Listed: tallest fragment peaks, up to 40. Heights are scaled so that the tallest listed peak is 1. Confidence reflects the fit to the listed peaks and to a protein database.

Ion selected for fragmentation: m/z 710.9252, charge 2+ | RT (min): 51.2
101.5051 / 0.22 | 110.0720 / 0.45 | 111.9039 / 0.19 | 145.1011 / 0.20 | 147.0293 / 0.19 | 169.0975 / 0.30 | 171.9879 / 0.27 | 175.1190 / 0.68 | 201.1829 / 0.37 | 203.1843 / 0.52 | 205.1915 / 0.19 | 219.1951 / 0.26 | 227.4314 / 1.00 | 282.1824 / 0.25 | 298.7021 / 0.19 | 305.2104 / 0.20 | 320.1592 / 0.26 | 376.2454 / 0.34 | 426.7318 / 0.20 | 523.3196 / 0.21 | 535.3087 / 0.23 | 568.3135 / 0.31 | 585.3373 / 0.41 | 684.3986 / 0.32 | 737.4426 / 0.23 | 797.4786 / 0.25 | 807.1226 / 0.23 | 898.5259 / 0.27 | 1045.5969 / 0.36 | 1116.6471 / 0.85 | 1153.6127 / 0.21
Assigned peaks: 175.1190 (y1), 585.3373 (y5), 1045.5969 (y9), 376.2454 (b1), 684.3986 (y6), 568.3135 (y5-NH3), 898.5259 (y8), 797.4786 (y7), 737.4426 (b4), 523.3196 (b2), 305.2104 (tag ion)
Best candidate: [iTRAQ8plex]-AFTLVPAIER
ID confidence: secure
Error: -2.4 ppm
Bonds covered: 6 of 9

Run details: Organism: Capra hircus. Conditions of this sample: strain: Anhui white goat; material: ovary; itraq mix: prepubertal and pubertal ovaries. Proteins were cut into peptides with trypsin. Acquisition was done on Q Exactive HF.